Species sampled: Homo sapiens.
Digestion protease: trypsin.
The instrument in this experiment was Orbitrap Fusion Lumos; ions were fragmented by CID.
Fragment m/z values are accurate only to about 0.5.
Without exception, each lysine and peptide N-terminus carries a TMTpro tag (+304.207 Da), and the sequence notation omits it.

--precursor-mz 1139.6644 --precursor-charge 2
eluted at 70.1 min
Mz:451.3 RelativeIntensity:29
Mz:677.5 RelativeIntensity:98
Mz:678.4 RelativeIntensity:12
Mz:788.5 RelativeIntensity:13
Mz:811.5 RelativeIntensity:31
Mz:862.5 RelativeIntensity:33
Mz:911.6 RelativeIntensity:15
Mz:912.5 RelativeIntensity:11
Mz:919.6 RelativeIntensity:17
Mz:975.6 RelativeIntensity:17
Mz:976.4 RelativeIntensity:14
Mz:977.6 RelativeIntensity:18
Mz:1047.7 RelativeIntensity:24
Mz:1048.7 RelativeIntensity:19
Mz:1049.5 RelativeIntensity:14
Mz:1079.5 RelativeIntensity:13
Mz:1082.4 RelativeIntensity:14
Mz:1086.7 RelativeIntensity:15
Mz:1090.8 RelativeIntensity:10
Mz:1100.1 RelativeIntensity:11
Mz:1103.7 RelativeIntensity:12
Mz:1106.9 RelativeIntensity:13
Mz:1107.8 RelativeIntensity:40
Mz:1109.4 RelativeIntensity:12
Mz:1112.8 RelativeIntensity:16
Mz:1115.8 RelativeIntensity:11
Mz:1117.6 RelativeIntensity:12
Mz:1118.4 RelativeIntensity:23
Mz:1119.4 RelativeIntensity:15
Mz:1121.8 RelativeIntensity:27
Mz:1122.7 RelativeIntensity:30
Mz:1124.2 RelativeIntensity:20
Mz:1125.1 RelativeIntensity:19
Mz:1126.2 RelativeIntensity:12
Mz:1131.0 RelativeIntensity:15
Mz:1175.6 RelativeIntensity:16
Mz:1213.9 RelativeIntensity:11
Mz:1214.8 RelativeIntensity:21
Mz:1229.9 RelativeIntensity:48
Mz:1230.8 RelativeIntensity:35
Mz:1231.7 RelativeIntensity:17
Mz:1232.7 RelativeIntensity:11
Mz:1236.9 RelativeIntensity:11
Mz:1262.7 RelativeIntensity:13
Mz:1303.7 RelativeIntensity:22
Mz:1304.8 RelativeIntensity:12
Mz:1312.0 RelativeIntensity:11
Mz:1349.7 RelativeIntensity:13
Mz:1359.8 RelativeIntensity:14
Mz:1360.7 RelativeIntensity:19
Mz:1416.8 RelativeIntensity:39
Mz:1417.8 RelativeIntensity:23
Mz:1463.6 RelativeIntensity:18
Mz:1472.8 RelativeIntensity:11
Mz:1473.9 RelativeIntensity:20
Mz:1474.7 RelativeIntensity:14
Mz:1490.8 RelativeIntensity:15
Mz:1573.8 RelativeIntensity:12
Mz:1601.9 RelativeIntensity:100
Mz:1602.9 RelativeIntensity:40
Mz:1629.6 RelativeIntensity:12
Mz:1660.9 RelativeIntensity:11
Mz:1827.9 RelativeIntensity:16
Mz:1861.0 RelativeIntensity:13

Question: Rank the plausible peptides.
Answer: ISLSTLQQQLGQPEK - firm

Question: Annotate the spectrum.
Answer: y1 at 451.3 | y3 at 677.5 | y3+i at 678.4 | b5-18 or y4-17 at 788.5 | y5 at 862.5 | b6 at 919.6 | y6 at 975.6 | y6+i at 976.4 | b7 at 1047.7 | b7+i at 1048.7 | y7 at 1103.7 | b8 at 1175.6 | y8 at 1231.7 | y8+i at 1232.7 | b9 at 1303.7 | b9+i at 1304.8 | y9 at 1359.8 | b10 at 1416.8 | b10+i at 1417.8 | y10 at 1472.8 | b11 at 1473.9 | b11+i at 1474.7 | y11 at 1573.8 | b12 at 1601.9 | b12+i at 1602.9 | y12 at 1660.9 | b14 at 1827.9 | y14 at 1861.0